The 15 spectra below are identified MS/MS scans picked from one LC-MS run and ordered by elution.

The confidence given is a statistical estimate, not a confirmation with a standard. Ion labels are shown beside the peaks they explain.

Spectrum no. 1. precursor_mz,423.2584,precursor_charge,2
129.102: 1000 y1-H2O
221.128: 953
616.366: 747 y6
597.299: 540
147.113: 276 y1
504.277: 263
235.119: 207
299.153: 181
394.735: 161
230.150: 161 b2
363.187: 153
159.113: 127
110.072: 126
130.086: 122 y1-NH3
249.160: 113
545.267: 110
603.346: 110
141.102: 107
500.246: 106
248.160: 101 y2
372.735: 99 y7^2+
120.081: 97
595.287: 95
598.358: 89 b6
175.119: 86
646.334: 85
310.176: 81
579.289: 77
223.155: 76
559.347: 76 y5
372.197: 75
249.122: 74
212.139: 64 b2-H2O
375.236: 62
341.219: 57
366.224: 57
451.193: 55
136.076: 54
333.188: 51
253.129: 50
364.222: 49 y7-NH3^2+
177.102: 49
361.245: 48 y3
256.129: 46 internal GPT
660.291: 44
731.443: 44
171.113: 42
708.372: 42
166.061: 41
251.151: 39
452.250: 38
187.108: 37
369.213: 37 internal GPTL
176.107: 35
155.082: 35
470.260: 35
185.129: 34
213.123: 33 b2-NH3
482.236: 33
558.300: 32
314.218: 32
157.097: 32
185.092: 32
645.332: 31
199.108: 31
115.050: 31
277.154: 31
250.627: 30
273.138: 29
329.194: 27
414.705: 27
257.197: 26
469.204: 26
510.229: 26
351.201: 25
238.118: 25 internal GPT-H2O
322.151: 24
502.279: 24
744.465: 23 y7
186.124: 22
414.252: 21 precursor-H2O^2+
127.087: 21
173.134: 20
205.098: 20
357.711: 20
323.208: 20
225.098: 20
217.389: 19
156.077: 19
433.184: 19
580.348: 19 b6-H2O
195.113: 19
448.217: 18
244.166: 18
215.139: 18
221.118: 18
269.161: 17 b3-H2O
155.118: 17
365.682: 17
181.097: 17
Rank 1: TKGPTLTK
Confidence: 99%
Elemental formula: C37H68N10O12; Bond coverage: 6 of 7; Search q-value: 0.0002

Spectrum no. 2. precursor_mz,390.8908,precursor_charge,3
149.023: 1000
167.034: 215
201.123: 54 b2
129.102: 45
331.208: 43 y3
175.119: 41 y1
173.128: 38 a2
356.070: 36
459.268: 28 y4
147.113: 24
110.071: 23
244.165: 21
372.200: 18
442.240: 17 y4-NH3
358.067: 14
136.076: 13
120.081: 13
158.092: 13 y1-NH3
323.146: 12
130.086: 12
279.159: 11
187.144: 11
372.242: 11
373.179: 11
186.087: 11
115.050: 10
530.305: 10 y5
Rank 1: SIKPAGSAQGVR
Confidence: 90%
Elemental formula: C49H87N17O16; Bond coverage: 5 of 11; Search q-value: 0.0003

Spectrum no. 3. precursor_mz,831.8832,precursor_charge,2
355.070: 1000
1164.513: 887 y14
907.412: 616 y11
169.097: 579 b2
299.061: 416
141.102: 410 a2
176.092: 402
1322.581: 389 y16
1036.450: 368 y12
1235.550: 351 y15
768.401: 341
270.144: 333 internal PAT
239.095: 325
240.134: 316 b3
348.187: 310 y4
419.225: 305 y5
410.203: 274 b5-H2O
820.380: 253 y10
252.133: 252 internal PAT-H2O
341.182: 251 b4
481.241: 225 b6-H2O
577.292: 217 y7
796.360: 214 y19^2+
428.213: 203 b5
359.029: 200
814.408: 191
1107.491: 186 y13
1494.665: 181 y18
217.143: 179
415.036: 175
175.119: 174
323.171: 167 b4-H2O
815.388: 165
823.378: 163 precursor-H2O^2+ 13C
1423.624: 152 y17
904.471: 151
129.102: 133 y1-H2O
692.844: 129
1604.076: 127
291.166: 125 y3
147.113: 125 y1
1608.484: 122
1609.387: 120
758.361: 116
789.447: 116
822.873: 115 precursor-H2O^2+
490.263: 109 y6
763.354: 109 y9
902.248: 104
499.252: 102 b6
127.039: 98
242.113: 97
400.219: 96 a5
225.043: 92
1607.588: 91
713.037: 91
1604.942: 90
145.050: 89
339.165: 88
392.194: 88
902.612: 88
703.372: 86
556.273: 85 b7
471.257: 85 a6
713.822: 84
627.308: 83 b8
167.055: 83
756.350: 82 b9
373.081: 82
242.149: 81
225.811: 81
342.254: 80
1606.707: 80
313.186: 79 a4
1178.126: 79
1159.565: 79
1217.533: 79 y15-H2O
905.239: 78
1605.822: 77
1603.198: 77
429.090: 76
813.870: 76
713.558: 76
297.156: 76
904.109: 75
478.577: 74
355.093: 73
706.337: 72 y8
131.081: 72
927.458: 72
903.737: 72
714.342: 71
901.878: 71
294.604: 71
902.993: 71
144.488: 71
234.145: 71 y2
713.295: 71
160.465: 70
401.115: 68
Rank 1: APATSAGAESGGESAAGGSK
Confidence: 99%
Elemental formula: C65H107N21O30; Bond coverage: 19 of 19; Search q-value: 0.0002

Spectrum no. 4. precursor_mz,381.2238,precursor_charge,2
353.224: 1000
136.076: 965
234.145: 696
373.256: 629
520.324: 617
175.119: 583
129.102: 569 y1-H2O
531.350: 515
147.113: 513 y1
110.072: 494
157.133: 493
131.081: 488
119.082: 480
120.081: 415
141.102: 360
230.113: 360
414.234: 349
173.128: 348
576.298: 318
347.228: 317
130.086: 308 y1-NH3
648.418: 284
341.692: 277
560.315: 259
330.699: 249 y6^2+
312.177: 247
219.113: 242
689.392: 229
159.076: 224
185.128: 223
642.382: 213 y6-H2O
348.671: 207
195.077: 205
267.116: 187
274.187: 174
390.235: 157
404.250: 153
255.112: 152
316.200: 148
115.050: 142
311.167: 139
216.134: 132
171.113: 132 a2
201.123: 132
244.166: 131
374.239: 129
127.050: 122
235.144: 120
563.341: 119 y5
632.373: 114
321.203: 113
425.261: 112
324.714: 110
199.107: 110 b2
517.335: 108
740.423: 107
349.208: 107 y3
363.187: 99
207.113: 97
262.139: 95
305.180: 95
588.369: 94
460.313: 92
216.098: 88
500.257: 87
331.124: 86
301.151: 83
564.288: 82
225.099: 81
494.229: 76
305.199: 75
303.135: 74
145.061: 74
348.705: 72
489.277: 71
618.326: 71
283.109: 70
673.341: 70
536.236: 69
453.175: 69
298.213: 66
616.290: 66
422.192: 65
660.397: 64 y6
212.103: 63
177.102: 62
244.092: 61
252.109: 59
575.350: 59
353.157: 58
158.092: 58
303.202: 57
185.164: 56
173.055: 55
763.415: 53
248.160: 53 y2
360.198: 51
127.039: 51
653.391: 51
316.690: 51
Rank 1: TPTITTK
Confidence: 90%
Elemental formula: C33H60N8O12; Bond coverage: 5 of 6; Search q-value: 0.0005
Likely also present: FHHNIMTDK, charge 3, m/z 381.52; its peaks: y2 262.139, y3 363.187, b3 422.192, y4 494.229, b4 536.236

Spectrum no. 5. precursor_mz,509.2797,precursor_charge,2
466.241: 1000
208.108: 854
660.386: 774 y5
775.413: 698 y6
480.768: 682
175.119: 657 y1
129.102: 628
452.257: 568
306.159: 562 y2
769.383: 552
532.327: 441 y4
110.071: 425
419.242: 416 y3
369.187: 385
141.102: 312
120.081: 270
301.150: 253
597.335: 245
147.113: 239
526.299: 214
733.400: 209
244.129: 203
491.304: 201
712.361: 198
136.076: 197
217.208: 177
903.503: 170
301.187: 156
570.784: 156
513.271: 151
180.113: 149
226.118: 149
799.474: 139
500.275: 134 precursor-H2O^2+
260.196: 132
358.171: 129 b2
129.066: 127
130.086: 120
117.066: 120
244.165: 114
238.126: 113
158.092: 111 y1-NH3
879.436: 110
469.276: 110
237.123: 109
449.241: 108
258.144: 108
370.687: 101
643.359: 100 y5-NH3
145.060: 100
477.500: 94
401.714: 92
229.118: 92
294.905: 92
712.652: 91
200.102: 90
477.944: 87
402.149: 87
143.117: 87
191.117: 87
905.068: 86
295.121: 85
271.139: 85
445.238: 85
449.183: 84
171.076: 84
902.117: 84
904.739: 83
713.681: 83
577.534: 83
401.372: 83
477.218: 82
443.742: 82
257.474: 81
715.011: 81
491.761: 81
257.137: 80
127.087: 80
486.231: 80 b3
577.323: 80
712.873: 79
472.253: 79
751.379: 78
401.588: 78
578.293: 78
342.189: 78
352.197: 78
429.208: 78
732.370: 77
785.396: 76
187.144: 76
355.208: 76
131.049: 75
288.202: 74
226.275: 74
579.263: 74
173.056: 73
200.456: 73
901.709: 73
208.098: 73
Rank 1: K[+114.0429]DQLIMR
Confidence: 99%
Elemental formula: C42H76N14O13S; Bond coverage: 6 of 6; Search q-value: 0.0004

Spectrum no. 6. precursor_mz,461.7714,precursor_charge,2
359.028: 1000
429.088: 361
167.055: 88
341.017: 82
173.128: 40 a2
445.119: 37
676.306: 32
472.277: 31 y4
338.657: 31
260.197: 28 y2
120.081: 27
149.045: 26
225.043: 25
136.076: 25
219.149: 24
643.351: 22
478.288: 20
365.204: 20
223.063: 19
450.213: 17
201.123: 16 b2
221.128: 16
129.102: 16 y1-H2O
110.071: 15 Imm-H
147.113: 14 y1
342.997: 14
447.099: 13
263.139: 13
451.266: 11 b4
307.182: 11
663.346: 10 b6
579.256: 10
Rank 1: SILHPDLK
Confidence: 90%
Elemental formula: C42H71N11O12; Bond coverage: 4 of 7; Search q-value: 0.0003

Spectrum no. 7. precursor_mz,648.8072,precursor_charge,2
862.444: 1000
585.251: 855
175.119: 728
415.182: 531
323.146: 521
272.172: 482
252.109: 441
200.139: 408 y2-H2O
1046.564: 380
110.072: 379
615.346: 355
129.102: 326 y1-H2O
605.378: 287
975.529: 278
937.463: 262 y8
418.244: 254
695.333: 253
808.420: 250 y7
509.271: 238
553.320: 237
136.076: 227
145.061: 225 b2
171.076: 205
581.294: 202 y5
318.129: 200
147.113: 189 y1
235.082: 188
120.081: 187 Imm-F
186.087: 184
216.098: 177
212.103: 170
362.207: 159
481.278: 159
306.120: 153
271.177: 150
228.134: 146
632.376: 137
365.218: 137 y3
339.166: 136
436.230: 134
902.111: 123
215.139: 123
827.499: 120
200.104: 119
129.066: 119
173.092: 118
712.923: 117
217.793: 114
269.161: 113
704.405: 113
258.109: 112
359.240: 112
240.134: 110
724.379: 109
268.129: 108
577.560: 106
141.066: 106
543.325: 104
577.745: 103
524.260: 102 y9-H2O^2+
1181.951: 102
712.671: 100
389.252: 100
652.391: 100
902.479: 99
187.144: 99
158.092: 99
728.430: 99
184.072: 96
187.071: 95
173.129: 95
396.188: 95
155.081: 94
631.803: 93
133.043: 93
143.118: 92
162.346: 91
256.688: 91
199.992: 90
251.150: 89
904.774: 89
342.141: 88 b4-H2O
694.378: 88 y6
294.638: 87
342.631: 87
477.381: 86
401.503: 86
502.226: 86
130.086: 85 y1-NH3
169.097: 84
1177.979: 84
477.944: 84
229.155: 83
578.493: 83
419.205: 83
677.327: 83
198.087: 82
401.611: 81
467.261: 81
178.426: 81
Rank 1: SGSQENLSEFAK
Confidence: 90%
Elemental formula: C54H85N15O22; Bond coverage: 7 of 11; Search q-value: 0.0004

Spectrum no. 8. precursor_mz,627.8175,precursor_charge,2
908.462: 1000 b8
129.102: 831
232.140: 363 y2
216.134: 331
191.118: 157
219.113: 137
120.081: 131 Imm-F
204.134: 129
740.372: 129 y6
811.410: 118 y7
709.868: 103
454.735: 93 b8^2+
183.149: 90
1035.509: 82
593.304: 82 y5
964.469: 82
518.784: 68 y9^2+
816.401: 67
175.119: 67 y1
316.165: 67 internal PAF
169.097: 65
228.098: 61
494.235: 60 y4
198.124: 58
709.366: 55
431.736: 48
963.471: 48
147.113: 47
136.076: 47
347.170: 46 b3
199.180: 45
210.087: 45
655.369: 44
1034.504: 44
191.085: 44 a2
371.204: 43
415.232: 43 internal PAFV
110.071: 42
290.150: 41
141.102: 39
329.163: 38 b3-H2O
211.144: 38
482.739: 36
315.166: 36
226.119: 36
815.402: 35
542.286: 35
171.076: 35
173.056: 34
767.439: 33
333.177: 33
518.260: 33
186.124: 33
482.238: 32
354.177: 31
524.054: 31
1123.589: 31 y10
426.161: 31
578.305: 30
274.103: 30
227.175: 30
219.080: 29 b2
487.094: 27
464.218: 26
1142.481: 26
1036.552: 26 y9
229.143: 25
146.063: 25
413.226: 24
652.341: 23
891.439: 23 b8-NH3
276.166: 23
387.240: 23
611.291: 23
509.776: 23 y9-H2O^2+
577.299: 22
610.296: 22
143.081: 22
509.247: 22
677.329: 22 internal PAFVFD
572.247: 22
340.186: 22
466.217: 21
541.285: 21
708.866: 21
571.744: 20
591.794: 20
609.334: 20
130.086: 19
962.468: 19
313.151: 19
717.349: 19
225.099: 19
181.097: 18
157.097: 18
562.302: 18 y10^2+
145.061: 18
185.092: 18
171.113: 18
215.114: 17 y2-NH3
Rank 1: MSKPAFVFDGR
Confidence: 99%
Elemental formula: C57H87N15O15S; Bond coverage: 10 of 10; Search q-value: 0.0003

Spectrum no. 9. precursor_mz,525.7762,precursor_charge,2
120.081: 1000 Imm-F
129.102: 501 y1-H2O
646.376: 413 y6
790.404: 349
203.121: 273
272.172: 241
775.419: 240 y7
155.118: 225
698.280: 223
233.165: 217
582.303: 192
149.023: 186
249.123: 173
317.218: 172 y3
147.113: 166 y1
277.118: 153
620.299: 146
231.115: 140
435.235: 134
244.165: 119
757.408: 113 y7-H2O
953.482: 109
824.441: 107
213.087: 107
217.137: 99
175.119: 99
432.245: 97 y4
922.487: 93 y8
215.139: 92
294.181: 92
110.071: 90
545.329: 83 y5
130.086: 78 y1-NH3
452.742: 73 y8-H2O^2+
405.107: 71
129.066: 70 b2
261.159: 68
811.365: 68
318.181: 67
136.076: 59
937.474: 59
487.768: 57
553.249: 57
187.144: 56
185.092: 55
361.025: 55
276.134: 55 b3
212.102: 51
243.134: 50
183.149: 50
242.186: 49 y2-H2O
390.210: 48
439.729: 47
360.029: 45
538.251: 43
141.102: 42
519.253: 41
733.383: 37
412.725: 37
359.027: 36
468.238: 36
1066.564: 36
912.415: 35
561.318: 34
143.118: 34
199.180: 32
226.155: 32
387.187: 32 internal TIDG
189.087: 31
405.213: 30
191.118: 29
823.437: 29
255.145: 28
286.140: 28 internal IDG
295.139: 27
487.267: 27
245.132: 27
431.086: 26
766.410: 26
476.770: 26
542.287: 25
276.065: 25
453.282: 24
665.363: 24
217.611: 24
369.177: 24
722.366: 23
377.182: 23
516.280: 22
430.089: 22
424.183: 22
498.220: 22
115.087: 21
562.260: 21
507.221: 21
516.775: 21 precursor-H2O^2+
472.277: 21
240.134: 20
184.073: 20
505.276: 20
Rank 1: GAFETIDGIK
Confidence: 99%
Elemental formula: C47H75N11O16; Bond coverage: 7 of 9; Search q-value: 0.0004

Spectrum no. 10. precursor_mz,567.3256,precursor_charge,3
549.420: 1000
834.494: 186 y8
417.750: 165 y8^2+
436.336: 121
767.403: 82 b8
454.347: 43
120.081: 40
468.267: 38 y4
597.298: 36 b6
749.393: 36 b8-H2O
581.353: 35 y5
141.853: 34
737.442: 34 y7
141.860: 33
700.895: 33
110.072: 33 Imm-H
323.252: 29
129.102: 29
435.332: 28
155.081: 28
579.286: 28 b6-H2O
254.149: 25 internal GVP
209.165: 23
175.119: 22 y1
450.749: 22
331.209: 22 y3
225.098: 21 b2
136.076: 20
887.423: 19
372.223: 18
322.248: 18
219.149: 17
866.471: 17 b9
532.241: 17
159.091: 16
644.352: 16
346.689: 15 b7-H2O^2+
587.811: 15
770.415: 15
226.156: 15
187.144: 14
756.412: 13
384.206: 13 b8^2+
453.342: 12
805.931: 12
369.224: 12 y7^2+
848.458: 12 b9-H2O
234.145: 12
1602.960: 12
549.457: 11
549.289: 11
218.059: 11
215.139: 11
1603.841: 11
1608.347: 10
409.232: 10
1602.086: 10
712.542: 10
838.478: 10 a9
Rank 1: HSATLSLGVPGVLHGVR
Confidence: 99%
Elemental formula: C75H126N24O21; Bond coverage: 9 of 16; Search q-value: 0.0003

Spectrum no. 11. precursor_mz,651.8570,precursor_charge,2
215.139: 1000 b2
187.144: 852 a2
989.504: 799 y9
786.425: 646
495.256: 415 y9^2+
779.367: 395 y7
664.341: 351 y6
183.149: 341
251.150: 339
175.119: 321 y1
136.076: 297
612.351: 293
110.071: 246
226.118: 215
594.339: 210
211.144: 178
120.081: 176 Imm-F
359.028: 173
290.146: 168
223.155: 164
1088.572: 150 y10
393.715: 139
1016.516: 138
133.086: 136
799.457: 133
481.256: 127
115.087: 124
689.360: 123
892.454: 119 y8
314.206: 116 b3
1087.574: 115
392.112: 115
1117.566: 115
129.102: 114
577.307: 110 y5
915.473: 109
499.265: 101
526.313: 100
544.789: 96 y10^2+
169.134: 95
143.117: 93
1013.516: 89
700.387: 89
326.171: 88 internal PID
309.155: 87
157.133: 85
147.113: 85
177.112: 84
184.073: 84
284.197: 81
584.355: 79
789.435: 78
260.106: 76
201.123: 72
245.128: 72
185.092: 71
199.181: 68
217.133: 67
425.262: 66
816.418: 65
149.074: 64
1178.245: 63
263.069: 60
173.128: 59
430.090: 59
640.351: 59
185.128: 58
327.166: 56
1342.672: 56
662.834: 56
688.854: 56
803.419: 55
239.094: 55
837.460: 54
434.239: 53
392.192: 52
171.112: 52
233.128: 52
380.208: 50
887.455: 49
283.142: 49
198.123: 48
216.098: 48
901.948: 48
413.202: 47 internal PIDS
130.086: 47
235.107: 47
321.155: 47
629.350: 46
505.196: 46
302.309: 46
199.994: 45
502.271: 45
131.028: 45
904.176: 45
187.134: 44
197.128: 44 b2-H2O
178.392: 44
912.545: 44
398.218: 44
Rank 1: TIVPIDSPTFGR
Confidence: 99%
Elemental formula: C59H95N15O18; Bond coverage: 7 of 11; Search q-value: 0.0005
Likely also present: HLFTIPQTTEPYTHLR, charge 3, m/z 652.01; its peaks: b2 251.150, b3 398.218, y3 425.262, b4 499.265, b5 612.351, y6 786.425, b7 837.460, y7 915.473, y8 1016.516, y9 1117.566, y11 1342.672

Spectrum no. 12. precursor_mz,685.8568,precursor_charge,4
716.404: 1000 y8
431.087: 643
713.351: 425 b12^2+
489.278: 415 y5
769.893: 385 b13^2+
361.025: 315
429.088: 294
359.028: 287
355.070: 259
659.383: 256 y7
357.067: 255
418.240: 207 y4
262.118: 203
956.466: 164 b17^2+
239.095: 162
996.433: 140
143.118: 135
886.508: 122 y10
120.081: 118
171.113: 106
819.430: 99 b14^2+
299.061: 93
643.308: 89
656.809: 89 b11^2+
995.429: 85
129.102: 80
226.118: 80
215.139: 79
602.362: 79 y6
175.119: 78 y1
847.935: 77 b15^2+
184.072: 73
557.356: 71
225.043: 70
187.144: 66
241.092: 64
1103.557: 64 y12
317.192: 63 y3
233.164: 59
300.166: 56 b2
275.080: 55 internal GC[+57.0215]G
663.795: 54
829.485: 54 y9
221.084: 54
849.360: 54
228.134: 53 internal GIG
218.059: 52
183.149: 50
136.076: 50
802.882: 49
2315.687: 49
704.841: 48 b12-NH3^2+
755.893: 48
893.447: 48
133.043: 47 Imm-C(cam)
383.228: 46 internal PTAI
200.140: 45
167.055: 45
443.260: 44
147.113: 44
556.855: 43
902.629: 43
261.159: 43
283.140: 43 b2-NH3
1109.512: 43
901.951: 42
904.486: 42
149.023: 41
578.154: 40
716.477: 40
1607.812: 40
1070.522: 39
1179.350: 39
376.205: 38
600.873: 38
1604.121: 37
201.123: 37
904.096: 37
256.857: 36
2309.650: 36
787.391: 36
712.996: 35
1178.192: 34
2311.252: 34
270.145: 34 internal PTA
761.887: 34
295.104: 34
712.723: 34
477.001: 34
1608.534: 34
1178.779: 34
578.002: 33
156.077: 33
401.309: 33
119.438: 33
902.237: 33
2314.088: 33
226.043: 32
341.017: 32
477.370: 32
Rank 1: GK[+114.0429]EQDQDKPTAIIVGC[+57.0215]GIGGIATAAR
Confidence: 98%
Elemental formula: C114H194N36O40S; Bond coverage: 15 of 25; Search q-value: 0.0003

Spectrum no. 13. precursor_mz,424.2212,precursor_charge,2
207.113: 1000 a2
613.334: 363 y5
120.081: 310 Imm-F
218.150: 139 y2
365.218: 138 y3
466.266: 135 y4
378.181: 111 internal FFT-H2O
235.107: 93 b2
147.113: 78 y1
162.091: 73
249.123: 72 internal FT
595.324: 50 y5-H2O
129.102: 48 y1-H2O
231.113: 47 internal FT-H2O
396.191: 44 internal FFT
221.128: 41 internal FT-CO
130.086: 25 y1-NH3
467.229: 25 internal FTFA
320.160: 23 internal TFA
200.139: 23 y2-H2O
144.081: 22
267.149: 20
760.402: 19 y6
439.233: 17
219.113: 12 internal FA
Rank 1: SFFTFAK
Confidence: 99%
Elemental formula: C43H58N8O10; Bond coverage: 6 of 6; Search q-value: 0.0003

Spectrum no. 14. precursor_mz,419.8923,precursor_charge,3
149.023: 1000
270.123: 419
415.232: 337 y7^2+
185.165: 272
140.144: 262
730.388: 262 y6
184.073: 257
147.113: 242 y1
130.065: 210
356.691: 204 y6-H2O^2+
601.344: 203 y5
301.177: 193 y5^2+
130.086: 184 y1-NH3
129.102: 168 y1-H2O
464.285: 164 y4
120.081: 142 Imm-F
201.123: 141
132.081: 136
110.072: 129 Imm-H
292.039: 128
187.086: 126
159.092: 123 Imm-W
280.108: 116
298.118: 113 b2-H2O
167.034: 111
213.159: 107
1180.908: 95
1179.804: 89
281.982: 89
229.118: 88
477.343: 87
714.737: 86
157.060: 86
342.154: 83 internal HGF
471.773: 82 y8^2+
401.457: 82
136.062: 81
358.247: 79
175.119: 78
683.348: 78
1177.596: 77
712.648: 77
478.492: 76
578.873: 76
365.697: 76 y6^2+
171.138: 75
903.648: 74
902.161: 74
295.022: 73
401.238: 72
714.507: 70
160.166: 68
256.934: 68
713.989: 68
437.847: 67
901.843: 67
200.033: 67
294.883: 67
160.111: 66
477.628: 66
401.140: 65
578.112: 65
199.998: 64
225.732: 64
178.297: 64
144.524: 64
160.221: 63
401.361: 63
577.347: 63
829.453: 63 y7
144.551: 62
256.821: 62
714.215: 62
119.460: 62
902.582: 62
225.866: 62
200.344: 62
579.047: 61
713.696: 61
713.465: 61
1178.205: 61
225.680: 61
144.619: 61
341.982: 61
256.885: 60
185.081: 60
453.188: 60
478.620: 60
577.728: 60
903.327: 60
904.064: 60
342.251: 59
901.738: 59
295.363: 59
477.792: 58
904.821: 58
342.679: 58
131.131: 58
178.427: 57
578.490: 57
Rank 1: EWLVEHGFLK
Confidence: 99%
Elemental formula: C61H88N14O15; Bond coverage: 6 of 9; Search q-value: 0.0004

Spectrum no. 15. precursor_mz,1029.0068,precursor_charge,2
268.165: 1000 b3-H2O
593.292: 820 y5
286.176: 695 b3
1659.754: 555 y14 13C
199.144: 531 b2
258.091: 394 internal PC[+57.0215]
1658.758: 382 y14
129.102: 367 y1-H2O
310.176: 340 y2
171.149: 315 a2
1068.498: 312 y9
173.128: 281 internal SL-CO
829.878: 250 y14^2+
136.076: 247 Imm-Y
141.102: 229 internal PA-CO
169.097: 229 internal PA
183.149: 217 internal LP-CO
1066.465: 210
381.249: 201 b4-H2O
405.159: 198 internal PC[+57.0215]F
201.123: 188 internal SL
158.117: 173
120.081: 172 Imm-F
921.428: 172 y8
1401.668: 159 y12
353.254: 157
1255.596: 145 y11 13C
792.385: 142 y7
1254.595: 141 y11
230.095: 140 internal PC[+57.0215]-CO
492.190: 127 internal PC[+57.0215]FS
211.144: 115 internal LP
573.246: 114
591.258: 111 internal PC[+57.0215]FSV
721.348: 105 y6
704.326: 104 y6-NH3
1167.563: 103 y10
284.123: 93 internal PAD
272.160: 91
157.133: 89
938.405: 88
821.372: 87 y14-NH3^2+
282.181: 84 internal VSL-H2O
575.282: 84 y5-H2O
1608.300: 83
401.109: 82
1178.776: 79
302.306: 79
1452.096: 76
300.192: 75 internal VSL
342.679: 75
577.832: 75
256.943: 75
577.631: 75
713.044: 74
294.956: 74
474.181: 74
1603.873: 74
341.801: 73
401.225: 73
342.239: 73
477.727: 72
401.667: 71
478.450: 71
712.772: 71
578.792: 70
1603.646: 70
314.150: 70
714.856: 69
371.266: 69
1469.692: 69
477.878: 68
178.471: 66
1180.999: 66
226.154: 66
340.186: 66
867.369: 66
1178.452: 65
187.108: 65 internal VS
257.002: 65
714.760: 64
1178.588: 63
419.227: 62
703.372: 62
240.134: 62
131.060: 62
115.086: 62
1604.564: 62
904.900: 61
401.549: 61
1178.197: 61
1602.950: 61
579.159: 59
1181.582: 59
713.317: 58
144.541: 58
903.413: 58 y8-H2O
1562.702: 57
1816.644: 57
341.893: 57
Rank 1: VVSLPC[+57.0215]FSVFEAQPADYK
Confidence: 99%
Elemental formula: C95H141N21O28S; Bond coverage: 12 of 17; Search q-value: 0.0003

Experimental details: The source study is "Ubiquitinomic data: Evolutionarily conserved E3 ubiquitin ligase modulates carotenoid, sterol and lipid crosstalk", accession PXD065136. The biological material was derived from Phaffia rhodozyma. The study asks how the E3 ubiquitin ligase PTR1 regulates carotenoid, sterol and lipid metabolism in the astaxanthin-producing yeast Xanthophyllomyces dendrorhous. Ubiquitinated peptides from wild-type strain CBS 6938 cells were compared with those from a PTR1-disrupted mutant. Sample conditions: strain: CBS 6938; material: cells; time: 12 h culture; extract: K-ε-GG ubiquitin remnant peptide enrichment. Digest: trypsin. These are HCD spectra acquired on Q Exactive HF-X.